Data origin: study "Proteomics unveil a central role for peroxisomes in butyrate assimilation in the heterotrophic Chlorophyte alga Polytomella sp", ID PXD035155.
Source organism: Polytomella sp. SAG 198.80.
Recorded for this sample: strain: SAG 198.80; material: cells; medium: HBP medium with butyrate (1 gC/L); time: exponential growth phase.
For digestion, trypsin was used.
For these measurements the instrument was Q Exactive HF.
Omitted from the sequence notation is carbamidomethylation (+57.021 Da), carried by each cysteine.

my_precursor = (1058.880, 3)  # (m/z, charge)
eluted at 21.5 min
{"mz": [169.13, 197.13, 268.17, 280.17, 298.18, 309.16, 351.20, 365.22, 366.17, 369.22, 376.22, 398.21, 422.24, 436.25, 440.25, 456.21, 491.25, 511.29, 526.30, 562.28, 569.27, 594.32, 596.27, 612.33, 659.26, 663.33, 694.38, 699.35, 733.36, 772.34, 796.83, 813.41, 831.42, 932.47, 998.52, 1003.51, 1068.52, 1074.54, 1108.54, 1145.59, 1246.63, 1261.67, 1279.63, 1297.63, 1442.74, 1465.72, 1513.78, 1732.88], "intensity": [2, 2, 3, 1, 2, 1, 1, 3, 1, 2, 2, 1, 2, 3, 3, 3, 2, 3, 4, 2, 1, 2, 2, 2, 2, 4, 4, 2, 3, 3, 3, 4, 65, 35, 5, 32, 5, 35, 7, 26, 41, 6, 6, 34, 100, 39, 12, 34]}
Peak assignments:
internal PV-CO	169.13
internal PV	197.13
internal APV	268.17
internal PVT-H2O	280.17
internal PVT	298.18
internal PAPV	365.22
y4+	376.22
internal PAPVA	436.25
internal PVTAA	440.25
internal PATAD	456.21
y5+	491.25
internal PVTAAA	511.29
y6+	562.28
b7+	659.26
y7+	663.33
b16++	733.36
b8+	772.34
y9-H2O+	813.41
y9+	831.42
y10+	932.47
y11+	1003.51
b11+	1068.52
y12+	1074.54
y13+	1145.59
y14+	1246.63
b14-H2O+	1279.63
b14+	1297.63
y16+	1442.74
b16+	1465.72
y17+	1513.78
b19+	1732.88
Possible sequences:
- AAQSN[Deamidated]GEIKPAASAPAPVAPVTAAATPATADASAK [fairly confident]
Formula: C136H224N38O49
Calculated mass: 3173.6204 Da
Cleavages seen: 17 of 34
Source protein: Uncharacterized protein (PPAR00522_LOCUS3535, A0A7S0URC0)
Residues: 218-252
Measured neutral mass: 3173.618 Da
Order not shown by the fragments: A1-E7, K9-A11, A12-A14, P15-A16, P17-V18, P20-V21, P27-A28, A32-K35